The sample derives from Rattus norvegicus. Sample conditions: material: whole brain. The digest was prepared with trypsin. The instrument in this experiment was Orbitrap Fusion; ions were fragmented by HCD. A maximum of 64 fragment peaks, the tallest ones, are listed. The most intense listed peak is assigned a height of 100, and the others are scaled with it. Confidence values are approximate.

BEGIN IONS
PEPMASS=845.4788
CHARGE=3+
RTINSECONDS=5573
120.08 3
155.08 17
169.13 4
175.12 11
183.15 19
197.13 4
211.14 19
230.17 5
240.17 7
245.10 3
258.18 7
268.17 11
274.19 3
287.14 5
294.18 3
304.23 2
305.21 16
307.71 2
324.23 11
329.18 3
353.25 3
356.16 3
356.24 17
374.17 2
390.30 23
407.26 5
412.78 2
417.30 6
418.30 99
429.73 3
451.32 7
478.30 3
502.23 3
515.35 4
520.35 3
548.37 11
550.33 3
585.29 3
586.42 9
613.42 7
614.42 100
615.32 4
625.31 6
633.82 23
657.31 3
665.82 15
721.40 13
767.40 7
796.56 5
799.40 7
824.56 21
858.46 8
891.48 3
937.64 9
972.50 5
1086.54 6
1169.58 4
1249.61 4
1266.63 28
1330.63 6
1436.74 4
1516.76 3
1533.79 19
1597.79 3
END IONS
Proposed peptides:
#1 (tmtpro)-IPVPILPGLPM(ox)NNHGNYIVR [99%]
Chemical formula: C110[13C]7H189N29[15N]2O29S; Theoretical neutral mass: 2533.4164 Da; Error: -0.7 ppm; Source protein: Electron transfer flavoprotein-ubiquinone oxidoreductase, mitochondrial (Etfdh, Q6UPE1); Organism: Rattus norvegicus; Measured neutral mass: 2533.415 Da; Residues whose order the peaks leave open: P4-I5, P7-L9, P10-M11, G15-N16, Y17-I18
Assigned peaks: 155.08 is PG internal, 169.13 is PV-CO internal, 175.12 is y1, 183.15 is PI-CO internal, 197.13 is PV internal, 211.14 is PI internal, 245.10 is PM(ox) internal, 268.17 is LPG internal, 274.19 is y2, 294.18 is PVP internal, 305.21 is intact tag, 324.23 is PIL internal, 390.30 is a1, 407.26 is PVPI internal, 418.30 is b1, 429.73 is y7(2+), 478.30 is PILPG internal, 515.35 is b2, 520.35 is PVPIL internal, 550.33 is y4, 586.42 is a3, 614.42 is b3, 633.82 is y11-CH4SO(2+), 657.31 is y11-NH3(2+), 665.82 is y11(2+), 721.40 is y6, 767.40 is y14-CH4SO(2+), 796.56 is a5, 799.40 is y14(2+), 824.56 is b5, 858.46 is y7, 937.64 is b6, 972.50 is y8, 1086.54 is y9, 1169.58 is y10-CH4SO, 1266.63 is y11-CH4SO, 1330.63 is y11, 1436.74 is y13-CH4SO, 1533.79 is y14-CH4SO, 1597.79 is y14